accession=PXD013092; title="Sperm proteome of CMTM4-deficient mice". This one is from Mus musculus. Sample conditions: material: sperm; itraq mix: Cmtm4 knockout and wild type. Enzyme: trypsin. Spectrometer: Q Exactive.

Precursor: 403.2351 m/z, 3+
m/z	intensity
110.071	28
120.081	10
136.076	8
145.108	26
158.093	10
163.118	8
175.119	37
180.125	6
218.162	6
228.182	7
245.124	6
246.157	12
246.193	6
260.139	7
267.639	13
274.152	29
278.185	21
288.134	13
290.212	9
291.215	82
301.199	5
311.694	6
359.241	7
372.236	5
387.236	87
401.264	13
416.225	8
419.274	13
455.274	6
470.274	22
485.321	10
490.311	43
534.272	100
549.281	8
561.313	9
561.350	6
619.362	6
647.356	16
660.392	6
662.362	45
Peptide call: [iTRAQ4plex]-EIM[Oxidation]IAAQK[iTRAQ4plex] 99%
PTMs: an iTRAQ 4-plex tag on the N-terminus, oxidation on M3 and an iTRAQ 4-plex tag on K8
Intensity explained: 60%
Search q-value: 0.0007
Observed mass: 1206.683 Da
Residues the ladder does not order: none
Identified fragments: 534.272 (b3), 387.236 (b2), 291.215 (y1), 490.311 (y3), 274.152 (b1), 145.108 (whole tag), 470.274 (b3-CH4SO), 647.356 (b4), 401.264 (y2-H2O), 419.274 (y2), 246.157 (a1), 359.241 (a2), 561.350 (y4), 619.362 (a4)